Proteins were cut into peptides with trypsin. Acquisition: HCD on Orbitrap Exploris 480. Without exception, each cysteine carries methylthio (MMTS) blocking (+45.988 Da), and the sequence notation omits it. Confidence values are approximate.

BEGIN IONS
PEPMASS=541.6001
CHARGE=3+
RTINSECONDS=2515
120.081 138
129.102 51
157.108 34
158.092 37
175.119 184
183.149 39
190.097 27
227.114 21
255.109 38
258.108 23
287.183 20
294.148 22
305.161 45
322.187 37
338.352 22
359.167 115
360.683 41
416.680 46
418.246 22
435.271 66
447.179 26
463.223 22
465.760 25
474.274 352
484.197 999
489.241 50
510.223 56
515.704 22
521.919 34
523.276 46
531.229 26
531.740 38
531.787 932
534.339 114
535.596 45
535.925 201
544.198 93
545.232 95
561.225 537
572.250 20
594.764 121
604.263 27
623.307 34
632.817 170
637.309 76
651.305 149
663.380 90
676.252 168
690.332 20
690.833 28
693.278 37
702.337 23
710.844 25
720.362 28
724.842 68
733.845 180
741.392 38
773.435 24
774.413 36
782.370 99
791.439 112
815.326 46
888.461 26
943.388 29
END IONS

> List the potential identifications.
RSDSDDRQEVLFR
Assignment confidence: firm, 99%
Other contenders: none

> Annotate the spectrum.
y8++ 531.787
b5 561.225
y7++ 474.274
precursor-NH3+++ 535.925
y1 175.119
y12++ 733.845
y10++ 632.817
b6 676.252
b11++ 651.305
imm F 120.081
b10++ 594.764
b3 359.167
y4 534.339
y6 791.439
b9++ 545.232
b5-NH3 544.198
y5 663.380
b12++ 724.842
y3 435.271
b7-NH3 815.326
y8-NH3++ 523.276
b7++ 416.680
precursor-H2O+++ 535.596
y2-NH3 305.161
y1-NH3 158.092
y2 322.187
y6-NH3 774.413
y1-H2O 157.108
b8-NH3 943.388
y11++ 13C 690.833
y7-NH3++ 465.760
y6-H2O 773.435
internal-QE 258.108
y3-NH3 418.246
b2-NH3 227.114
y11++ 690.332

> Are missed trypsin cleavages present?
The chain stayed uncut after R1 and R7, which makes 2.

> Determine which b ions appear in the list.
b3, b5, b6, b7, b9, b10, b11 and b12.